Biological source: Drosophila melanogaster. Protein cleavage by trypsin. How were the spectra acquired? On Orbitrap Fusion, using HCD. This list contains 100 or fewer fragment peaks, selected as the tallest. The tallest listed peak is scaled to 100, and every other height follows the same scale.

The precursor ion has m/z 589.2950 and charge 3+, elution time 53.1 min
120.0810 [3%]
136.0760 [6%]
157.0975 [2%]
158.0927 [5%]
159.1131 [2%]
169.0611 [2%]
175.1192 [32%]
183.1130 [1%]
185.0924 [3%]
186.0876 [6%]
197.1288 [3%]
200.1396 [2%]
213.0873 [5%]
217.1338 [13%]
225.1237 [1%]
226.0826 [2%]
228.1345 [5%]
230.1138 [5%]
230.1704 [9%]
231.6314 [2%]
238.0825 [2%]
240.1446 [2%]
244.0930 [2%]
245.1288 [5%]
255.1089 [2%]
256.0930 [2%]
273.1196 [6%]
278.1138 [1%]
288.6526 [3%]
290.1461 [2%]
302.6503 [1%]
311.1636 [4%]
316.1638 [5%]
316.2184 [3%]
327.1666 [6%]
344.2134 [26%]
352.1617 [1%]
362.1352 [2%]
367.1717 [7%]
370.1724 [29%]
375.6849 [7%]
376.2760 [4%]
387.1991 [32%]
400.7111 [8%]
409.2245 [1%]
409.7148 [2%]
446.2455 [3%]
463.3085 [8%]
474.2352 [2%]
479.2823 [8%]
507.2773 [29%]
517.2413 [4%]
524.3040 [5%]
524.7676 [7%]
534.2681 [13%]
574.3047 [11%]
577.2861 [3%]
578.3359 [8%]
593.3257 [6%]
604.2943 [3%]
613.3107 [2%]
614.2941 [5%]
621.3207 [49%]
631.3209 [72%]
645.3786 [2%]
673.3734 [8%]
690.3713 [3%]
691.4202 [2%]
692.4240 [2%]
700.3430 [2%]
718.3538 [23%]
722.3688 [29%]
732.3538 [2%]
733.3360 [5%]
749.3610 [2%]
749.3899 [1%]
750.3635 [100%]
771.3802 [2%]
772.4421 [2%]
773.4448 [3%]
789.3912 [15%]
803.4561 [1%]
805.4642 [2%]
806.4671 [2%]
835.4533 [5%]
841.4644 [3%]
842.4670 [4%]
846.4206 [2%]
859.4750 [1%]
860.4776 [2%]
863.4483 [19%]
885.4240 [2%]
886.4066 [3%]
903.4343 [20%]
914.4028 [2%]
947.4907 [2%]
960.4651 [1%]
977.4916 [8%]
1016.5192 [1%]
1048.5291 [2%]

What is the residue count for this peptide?
13 amino acid residues.

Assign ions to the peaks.
175.1192 (y1 +R) | 290.1461 (y2 +D) | 387.1991 (y3 +P) | 534.2681 (y4 +F) | 631.3209 (y5 +P) | 316.1638 (y5++) | 718.3538 (y6 +S) | 789.3912 (y7 +A) | 903.4343 (y8 +N) | 1016.5192 (y9 +L) | 344.2134 (b1 +(+229.16)-N) | 507.2773 (b2 +Y) | 621.3207 (b3 +N) | 750.3635 (b4 +E) | 863.4483 (b5 +L) | 977.4916 (b6 +N) | 1048.5291 (b7 +A) | 158.0927 (y1-NH3) | 273.1196 (y2-NH3) | 370.1724 (y3-NH3) | 517.2413 (y4-NH3) | 613.3107 (y5-H2O) | 614.2941 (y5-NH3) | 700.3430 (y6-H2O) | 771.3802 (y7-H2O) | 885.4240 (y8-H2O) | 886.4066 (y8-NH3) | 604.2943 (b3-NH3) | 732.3538 (b4-H2O) | 733.3360 (b4-NH3) | 846.4206 (b5-NH3) | 960.4651 (b6-NH3) | 316.2184 (a1) | 479.2823 (a2) | 593.3257 (a3) | 722.3688 (a4) | 835.4533 (a5) | 157.0975 (internal SP-CO) | 185.0924 (internal SP) | 186.0876 (internal NA) | 200.1396 (internal LN-CO) | 213.0873 (internal PD) | 217.1338 (internal PF-CO) | 226.0826 (internal NE-H2O) | 228.1345 (internal LN) | 244.0930 (internal NE) | 245.1288 (internal PF) | 278.1138 (internal YN) | 120.0810 (imm. F) | 136.0760 (imm. Y) | 230.1704 (cleaved tag)

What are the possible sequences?
1. (+229.16)-NYNELNASPFPDR (confident)
Probable co-eluting peptide: (+229.16)-SEQVVSVNIDSK(+229.16), charge 3, m/z 588.34; its peaks: 376.2760 (y1) | 446.2455 (b2) | 463.3085 (y2) | 574.3047 (b3) | 578.3359 (y3) | 673.3734 (b4) | 691.4202 (y4) | 772.4421 (b5) | 805.4642 (y5) | 859.4750 (b6)